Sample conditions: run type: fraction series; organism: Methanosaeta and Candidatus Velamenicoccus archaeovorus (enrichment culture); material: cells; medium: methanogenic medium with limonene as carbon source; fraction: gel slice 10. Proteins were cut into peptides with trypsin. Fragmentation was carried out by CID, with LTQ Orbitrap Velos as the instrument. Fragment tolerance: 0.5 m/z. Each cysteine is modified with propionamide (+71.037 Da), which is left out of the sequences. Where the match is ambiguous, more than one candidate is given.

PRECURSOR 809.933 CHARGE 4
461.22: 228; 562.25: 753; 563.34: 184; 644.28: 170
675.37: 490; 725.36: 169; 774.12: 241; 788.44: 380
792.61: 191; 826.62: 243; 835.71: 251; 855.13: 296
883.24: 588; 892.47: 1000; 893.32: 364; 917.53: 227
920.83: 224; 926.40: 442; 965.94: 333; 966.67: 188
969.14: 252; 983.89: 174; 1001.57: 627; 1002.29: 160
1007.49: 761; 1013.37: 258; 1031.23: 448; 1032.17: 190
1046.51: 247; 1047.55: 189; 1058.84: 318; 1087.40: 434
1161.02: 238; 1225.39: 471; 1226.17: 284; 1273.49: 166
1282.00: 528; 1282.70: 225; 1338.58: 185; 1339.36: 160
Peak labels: 461.22 (y4), 562.25 (y5 +T), 675.37 (y6 +L), 788.44 (y7 +L), 917.53 (y8 +E), 1013.37 (y28^3), 1046.51 (b10), 835.71 (b16^2), 892.47 (b17^2 +L), 965.94 (b18^2 +F), 1058.84 (b20^2 +AD), 1087.40 (b21^2 +G), 1161.02 (b22^2 +F), 1225.39 (b23^2 +E), 1282.00 (b24^2 +L), 1338.58 (b25^2 +L), 826.62 (b16-18^2), 883.24 (b17-18^2), 563.34 (y5 13C)
Candidates:
  AQAFLADTEVKPVVLSLFADGFELLTQDAK: 90%
Modified residues: none; Monoisotopic mass: 3235.7016 Da; Bond coverage: 12 of 29; Precursor neutral mass: 3235.703 Da